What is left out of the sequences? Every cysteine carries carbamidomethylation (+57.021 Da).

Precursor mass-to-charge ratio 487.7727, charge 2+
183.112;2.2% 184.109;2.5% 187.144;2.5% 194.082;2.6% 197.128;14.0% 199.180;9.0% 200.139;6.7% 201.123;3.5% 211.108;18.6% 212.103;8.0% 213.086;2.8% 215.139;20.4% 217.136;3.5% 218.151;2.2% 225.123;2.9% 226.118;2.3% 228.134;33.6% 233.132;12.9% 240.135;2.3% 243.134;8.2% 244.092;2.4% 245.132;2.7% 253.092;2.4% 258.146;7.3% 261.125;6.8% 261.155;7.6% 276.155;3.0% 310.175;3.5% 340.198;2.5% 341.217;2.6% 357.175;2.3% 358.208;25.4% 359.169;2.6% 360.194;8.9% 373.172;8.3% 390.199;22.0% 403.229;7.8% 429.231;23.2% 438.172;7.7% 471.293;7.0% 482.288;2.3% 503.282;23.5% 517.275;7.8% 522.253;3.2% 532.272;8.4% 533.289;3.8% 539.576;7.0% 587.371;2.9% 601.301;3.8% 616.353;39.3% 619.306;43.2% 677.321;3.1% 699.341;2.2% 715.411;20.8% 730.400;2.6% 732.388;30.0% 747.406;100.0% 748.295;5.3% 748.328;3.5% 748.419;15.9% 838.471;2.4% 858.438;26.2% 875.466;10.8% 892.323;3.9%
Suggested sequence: VQMLLNEK, 90%
Chemical formula: C42H75N11O13S
Calculated mass: 973.5267 Da
Error: +4.3 ppm
Explained intensity: 43%
Precursor neutral mass: 973.531 Da
Residues the ladder does not order: M3-L4, E7-K8
Fragment annotation:
m/z 747.406: y6
m/z 228.134: b2
m/z 858.438: y7-NH3
m/z 503.282: y4
m/z 429.231: y7-H2O++
m/z 390.199: y3
m/z 211.108: b2-NH3
m/z 875.466: y7
m/z 373.172: y3-NH3
m/z 258.146: y2-H2O
m/z 200.139: a2
m/z 217.136: int(ML-CO)
m/z 276.155: y2
m/z 245.132: int(ML)
m/z 341.217: int(LLN)
m/z 244.092: int(NE)
m/z 357.175: int(LNE)

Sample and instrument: Sample origin: Homo sapiens. Sample conditions: material: exosomes (extracellular vesicles) from AML blasts; clinical group: acute myeloid leukemia; method: LC-MS/MS, Q Exactive. Cleavage enzyme: trypsin. Spectra were acquired by HCD fragmentation.